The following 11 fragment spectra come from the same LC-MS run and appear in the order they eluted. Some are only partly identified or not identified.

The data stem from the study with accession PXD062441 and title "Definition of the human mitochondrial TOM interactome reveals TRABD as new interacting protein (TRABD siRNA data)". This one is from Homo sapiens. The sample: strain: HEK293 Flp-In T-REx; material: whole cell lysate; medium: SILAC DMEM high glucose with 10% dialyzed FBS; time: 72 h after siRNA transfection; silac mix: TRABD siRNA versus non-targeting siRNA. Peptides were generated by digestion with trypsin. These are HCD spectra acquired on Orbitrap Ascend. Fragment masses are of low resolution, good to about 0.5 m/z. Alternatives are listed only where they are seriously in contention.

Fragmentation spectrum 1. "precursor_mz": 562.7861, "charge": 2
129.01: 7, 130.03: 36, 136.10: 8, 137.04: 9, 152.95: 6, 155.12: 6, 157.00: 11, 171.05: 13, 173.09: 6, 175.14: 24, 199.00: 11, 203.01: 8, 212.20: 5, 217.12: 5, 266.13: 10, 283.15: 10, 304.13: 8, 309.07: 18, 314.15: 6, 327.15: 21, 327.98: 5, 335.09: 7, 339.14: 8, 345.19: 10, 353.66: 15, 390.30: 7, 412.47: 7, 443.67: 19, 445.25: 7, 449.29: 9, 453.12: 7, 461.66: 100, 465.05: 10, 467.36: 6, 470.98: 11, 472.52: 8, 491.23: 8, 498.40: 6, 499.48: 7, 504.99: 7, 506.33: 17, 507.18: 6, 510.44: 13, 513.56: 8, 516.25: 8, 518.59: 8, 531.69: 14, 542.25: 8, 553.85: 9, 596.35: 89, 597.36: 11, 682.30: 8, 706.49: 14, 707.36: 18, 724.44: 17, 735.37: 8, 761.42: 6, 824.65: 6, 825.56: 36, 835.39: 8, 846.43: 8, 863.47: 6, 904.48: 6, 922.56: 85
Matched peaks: 155.12 [y1+]; 175.14 [a2+]; 203.01 [b2+]; 266.13 [y2-NH3+]; 283.15 [y2+]; 461.66 [y8++]; 553.85 [p-H2O++]; 596.35 [y5+]; 597.36 [y5+ M+1]; 707.36 [y6-NH3+]; 724.44 [y6+]; 825.56 [y7+]; 904.48 [y8-H2O+]; 922.56 [y8+]
Assignment: TTPTQPSEQK[Label:13C(6)15N(2)]
Certainty: 0.99
Elemental formula: C40[13C]6H77N11[15N]2O19
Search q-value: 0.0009

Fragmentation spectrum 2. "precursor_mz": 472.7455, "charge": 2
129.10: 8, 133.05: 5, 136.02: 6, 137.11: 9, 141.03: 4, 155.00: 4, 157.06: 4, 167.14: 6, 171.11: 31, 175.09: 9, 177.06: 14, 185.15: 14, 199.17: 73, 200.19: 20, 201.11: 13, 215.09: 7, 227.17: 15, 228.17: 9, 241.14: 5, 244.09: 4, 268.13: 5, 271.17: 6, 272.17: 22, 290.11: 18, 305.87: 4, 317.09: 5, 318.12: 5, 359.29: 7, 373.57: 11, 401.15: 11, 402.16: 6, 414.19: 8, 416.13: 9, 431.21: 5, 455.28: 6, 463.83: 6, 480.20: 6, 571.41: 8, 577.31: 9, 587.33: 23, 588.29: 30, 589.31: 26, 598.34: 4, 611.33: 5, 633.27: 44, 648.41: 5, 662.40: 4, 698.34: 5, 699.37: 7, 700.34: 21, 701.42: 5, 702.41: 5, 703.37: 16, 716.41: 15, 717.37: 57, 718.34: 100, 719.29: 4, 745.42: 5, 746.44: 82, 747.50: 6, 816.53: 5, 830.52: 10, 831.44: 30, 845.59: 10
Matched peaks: 167.14 [y1-H2O+]; 171.11 [a2+]; 185.15 [y1+]; 199.17 [b2+]; 272.17 [y2+]; 359.29 [y3+]; 416.13 [y4+]; 463.83 [p-H2O++]; 633.27 [y6+]; 746.44 [y7+]; 747.50 [y7+ M+1]
Assignment: VVLC[Carbamidomethyl]GGSSR[Label:13C(6)15N(4)]
Certainty: 0.99
Elemental formula: C31[13C]6H67N9[15N]4O13S
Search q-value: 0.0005

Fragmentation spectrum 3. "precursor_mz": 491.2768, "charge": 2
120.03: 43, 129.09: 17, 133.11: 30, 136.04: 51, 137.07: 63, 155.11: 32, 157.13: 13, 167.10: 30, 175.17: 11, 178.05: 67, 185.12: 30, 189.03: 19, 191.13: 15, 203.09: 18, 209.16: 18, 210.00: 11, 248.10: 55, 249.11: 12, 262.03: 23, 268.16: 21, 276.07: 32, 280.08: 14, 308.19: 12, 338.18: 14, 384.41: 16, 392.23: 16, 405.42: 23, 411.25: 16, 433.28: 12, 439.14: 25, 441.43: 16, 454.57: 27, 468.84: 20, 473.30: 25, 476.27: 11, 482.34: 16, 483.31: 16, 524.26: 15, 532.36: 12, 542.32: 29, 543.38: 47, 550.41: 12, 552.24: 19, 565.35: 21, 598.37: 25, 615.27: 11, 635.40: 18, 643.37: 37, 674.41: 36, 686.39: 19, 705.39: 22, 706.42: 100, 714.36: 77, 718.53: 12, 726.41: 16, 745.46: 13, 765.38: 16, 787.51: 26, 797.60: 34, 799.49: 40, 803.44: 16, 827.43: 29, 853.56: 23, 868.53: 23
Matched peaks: 120.03 [imm F]; 137.07 [y1-H2O+]; 155.11 [y1+]; 268.16 [y2+ or a2+]; 308.19 [y5++]; 482.34 [p-H2O++]; 598.37 [y5-NH3+]; 615.27 [y5+]; 643.37 [b5+]; 686.39 [y6+]; 714.36 [b6+]; 827.43 [b7+]
Assignment: R[Label:13C(6)15N(4)]EAFEAIK[Label:13C(6)15N(2)]
Certainty: 0.99
Elemental formula: C31[13C]12H70N6[15N]6O13
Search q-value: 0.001

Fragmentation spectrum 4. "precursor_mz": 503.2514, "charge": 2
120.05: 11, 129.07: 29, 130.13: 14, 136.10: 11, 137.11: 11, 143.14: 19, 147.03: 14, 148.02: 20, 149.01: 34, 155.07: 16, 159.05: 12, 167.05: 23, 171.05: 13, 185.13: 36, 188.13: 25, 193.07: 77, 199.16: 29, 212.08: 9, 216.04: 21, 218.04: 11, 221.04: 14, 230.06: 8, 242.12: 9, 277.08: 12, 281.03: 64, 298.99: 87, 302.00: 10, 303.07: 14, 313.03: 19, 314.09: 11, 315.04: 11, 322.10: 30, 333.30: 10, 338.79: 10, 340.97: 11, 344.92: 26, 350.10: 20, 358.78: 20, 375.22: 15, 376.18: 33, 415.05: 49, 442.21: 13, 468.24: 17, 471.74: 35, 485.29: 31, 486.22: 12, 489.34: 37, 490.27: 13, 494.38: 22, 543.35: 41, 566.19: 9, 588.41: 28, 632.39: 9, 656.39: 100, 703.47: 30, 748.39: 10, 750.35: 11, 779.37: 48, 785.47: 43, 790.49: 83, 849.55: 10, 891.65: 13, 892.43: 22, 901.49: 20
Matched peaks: 136.10 [imm Y]; 137.11 [y1-H2O+]; 155.07 [y1+]; 199.16 [a2+]; 212.08 [y2+]; 375.22 [y3+]; 494.38 [p-H2O++]; 779.37 [y7+]; 892.43 [y8+]
Assignment: ILSSDDYGK[Label:13C(6)15N(2)]
Certainty: 0.90
Elemental formula: C37[13C]6H68N8[15N]2O17
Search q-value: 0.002

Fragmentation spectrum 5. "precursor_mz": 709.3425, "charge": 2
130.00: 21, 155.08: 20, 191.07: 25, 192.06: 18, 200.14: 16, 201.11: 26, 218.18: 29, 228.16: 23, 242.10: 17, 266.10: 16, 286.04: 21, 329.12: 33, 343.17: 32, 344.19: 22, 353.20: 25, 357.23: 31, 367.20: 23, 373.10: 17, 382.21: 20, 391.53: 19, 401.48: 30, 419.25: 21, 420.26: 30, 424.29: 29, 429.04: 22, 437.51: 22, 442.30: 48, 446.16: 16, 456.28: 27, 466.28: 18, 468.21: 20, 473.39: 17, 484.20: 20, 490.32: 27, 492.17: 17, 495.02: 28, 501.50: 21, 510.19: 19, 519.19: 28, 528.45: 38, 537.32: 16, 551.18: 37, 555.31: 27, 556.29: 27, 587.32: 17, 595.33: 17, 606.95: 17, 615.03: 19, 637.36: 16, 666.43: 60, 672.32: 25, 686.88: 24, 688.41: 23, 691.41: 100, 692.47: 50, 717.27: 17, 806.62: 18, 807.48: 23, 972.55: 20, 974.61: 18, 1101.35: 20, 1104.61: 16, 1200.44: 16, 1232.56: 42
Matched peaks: 130.00 [y1-NH3+]; 200.14 [y2-H2O+]; 201.11 [y2-NH3+]; 218.18 [y2+]; 446.16 [y4+]; 466.28 [y9++]; 551.18 [b10++]; 717.27 [y7+]; 972.55 [b9+]; 1101.35 [b10+]; 1200.44 [b11+]; 1232.56 [y12+]
Assignment: K[Carbamidomethyl]GDEVDGVDEVAK
Certainty: 0.25
Alternatives: [Carbamidomethyl]-KGDEVDGVDEVAK [0.10]
Positional isomers that this scan does not fully resolve.

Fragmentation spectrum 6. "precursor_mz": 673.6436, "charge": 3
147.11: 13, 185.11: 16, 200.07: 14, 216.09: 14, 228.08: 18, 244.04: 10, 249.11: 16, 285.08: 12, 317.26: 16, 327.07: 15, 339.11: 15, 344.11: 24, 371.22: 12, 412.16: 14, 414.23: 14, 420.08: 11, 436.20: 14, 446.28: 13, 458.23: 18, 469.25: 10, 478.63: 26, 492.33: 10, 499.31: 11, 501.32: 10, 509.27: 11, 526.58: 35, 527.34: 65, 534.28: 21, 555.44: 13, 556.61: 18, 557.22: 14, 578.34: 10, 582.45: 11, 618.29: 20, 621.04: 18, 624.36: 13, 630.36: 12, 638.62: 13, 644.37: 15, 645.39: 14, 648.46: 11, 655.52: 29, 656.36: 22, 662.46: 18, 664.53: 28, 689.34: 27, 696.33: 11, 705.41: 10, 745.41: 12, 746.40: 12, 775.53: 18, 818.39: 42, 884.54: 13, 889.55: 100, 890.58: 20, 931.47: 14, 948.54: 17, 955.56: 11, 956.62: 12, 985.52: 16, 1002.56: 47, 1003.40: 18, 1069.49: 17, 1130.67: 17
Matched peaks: 185.11 [y1+]; 371.22 [y3+]; 458.23 [y4+]; 509.27 [y9++]; 618.29 [y5+]; 630.36 [b6-H2O+]; 648.46 [b6+]; 689.34 [y6+]; 705.41 [b7+]; 818.39 [y7+]; 889.55 [y8+]; 890.58 [y8+ M+1]; 931.47 [b9+]; 1002.56 [b10+]; 1003.40 [b10+ M+1]; 1130.67 [b11+]
Assignment: IK[Label:13C(6)15N(2)]ADPDGPEAQAEAC[Carbamidomethyl]SGER[Label:13C(6)15N(4)]
Certainty: 0.99
Elemental formula: C68[13C]12H129N19[15N]6O33S
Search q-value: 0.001

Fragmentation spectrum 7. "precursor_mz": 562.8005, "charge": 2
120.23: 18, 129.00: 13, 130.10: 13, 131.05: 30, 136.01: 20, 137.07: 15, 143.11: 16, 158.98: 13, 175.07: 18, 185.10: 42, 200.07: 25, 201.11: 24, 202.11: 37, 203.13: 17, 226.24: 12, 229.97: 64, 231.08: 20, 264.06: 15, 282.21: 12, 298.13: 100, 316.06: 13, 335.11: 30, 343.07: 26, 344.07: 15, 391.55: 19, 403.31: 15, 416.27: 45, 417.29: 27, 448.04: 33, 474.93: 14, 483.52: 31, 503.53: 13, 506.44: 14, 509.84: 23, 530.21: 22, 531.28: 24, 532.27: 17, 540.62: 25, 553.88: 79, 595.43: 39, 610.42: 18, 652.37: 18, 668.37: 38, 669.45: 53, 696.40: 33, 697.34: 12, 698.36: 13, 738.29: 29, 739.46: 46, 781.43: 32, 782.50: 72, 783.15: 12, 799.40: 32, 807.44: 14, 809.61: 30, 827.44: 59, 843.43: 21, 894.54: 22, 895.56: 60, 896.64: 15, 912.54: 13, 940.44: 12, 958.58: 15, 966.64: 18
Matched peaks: 120.23 [imm F]; 185.10 [y1+]; 264.06 [b2-H2O+]; 282.21 [b2+]; 298.13 [y2+]; 530.21 [b4+]; 553.88 [p-H2O++]; 595.43 [y5+]; 696.40 [y6+]; 697.34 [y6+ M+1]; 698.36 [b6+]; 827.44 [b7+]; 843.43 [y7+]; 912.54 [a8+]; 940.44 [b8+]; 958.58 [y8+]
Assignment: R[Label:13C(6)15N(4)]DFTPAELR[Label:13C(6)15N(4)]
Certainty: 0.99
Elemental formula: C36[13C]12H77N7[15N]8O15
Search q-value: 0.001

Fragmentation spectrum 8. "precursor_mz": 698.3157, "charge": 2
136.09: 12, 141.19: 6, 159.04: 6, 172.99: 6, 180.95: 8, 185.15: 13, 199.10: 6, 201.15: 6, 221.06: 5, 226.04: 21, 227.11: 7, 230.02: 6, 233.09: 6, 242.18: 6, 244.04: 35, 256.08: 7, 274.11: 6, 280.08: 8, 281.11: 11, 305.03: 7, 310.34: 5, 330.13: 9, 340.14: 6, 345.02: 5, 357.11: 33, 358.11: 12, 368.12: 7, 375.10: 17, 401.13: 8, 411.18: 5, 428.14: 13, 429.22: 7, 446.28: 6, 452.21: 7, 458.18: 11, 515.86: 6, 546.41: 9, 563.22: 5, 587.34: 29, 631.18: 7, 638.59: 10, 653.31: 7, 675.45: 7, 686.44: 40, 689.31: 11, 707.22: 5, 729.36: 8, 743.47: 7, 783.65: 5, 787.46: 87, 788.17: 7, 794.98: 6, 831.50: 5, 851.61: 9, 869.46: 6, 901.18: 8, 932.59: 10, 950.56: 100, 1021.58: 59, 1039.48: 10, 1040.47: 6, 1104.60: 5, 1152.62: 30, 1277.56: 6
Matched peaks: 136.09 [imm Y]; 185.15 [y1+]; 226.04 [b2-H2O+]; 244.04 [b2+]; 357.11 [b3-H2O+]; 375.10 [b3+]; 428.14 [b4-H2O+]; 446.28 [b4+]; 458.18 [y3+]; 587.34 [y4+]; 686.44 [y5+]; 689.31 [p-H2O++]; 787.46 [y6+]; 932.59 [y7-H2O+]; 950.56 [y7+]; 1021.58 [y8+]; 1152.62 [y9+]
Assignment: ENMAYTVEC[Carbamidomethyl]LR[Label:13C(6)15N(4)]
Certainty: 0.99
Elemental formula: C51[13C]6H92N12[15N]4O20S2
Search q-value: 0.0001

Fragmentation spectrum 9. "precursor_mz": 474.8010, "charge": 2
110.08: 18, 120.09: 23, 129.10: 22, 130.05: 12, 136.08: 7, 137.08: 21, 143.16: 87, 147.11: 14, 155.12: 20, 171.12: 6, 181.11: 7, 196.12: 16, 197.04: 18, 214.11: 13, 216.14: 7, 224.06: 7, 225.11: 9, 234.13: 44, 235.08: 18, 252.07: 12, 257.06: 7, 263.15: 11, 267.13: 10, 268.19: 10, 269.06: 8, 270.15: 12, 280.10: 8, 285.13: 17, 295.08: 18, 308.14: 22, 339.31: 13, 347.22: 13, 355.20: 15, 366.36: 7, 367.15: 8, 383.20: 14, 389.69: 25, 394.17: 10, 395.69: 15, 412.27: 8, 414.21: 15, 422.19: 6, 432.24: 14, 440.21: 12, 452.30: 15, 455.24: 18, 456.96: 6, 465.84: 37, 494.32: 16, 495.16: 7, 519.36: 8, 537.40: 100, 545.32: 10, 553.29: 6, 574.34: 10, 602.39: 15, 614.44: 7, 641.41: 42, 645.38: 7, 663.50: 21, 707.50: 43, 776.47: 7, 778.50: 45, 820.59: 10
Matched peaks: 137.08 [y1-H2O+]; 155.12 [y1+]; 214.11 [a2+]; 224.06 [b2-H2O+]; 225.11 [b2-NH3+]; 339.31 [y3+]; 412.27 [b4+]; 422.19 [y4-H2O+]; 440.21 [y4+]; 465.84 [p-H2O++]; 519.36 [y5-H2O+]; 537.40 [y5+]; 663.50 [b7-H2O+]; 707.50 [y7+]; 776.47 [b8-H2O+]; 820.59 [y8+]
Assignment: QLGLPTALK[Label:13C(6)15N(2)]
Certainty: 0.99
Elemental formula: C37[13C]6H77N9[15N]2O12
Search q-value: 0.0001

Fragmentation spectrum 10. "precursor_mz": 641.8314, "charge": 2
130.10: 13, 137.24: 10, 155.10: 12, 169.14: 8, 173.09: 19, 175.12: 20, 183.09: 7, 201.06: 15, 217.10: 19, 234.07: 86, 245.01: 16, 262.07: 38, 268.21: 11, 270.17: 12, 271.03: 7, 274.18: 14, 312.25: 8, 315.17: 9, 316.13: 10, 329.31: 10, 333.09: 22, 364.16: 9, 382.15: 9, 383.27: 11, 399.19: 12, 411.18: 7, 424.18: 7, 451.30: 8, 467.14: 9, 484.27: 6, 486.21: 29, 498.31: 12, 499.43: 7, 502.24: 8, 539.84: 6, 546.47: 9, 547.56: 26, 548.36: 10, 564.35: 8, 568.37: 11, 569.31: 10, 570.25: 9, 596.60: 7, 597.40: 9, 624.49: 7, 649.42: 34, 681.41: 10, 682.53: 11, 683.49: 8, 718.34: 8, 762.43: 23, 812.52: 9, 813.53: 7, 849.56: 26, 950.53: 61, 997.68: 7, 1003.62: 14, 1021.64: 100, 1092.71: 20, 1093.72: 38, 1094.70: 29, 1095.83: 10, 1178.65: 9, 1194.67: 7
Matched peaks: 155.10 [y1+]; 234.07 [a2+]; 245.01 [b2-NH3+]; 262.07 [b2+]; 268.21 [y2+]; 315.17 [b3-H2O+]; 316.13 [b3-NH3+]; 333.09 [b3+]; 382.15 [y3-NH3+ or y6++]; 399.19 [y3+]; 486.21 [y4+]; 502.24 [y9-H2O++]; 649.42 [y5+]; 762.43 [y6+]; 849.56 [y7+]; 950.53 [y8+]; 1021.64 [y9+]
Assignment: NFATSLYSMIK[Label:13C(6)15N(2)]
Certainty: 0.99
Elemental formula: C52[13C]6H91N11[15N]2O17S
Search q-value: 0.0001

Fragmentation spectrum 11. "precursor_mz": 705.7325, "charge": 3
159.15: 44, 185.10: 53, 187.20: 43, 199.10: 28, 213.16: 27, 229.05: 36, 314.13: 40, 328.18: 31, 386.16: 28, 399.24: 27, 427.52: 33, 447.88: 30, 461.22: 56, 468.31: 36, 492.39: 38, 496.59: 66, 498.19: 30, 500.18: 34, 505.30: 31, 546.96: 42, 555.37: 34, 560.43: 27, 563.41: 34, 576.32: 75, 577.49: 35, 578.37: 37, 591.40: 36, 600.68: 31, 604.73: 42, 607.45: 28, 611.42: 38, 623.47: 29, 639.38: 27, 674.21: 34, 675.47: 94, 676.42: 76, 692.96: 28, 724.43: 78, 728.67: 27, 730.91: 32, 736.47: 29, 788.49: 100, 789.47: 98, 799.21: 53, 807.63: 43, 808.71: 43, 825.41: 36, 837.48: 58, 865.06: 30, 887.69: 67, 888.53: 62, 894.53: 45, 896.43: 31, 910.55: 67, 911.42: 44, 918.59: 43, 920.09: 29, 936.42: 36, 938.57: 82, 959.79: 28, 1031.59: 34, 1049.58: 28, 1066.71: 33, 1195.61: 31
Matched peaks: 314.13 [b3+]; 724.43 [y7+]; 837.48 [y8+]; 936.42 [b8+]; 938.57 [y9+]; 1049.58 [b9+]; 1066.71 [y10+]
Assignment: ELAK[Label:13C(6)15N(2)]VEEEIQTLSQVLAAK[Label:13C(6)15N(2)]
Certainty: 0.80